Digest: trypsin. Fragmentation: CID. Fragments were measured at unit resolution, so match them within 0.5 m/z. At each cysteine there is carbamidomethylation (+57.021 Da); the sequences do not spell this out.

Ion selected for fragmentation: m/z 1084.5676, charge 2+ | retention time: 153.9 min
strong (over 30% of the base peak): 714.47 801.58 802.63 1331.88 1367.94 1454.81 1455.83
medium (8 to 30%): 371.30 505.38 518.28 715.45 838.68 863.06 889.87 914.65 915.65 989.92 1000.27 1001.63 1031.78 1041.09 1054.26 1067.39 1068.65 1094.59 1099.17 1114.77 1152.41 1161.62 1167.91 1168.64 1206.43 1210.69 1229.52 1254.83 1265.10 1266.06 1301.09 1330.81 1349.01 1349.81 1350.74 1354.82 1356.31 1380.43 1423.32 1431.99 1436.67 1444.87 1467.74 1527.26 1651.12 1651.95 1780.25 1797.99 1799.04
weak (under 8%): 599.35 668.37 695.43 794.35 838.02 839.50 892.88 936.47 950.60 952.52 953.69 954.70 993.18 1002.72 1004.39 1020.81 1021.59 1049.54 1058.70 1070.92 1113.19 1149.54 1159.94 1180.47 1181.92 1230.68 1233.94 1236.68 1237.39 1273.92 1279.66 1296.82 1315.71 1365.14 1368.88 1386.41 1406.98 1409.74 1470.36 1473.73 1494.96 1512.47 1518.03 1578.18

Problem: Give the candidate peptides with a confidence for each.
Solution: DFYEGLITDLSLSPVFPVR
How sure: very strong

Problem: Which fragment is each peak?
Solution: 371.30 y3, 518.28 y4, 714.47 y6, 801.58 y7, 914.65 y8, 1001.63 y9, 1114.77 y10, 1330.81 y12, 953.69 y17^2, 838.68 b7, 1254.83 b11, 1367.94 b12, 1454.81 b13, 1651.12 b15, 1797.99 b16, 599.35 y5-H2O, 1149.54 b10-H2O, 1236.68 b11-H2O, 1349.81 b12-H2O, 1436.67 b13-H2O, 715.45 y6 iso1, 802.63 y7 iso1, 1002.72 y9 iso1, 1368.88 b12 iso1, 1455.83 b13 iso1, 1651.95 b15 iso1, 1799.04 b16 iso1

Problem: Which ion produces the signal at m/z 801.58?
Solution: m/z 801.58, ion y7, the last 7 residues (SPVFPVR), charge 1+.

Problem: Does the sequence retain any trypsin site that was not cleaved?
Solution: Missed cleavages: none.

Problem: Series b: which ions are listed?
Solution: b7, b11, b12, b13, b15 and b16.

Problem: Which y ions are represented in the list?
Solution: y3, y4, y6, y7, y8, y9, y10, y12 and y17.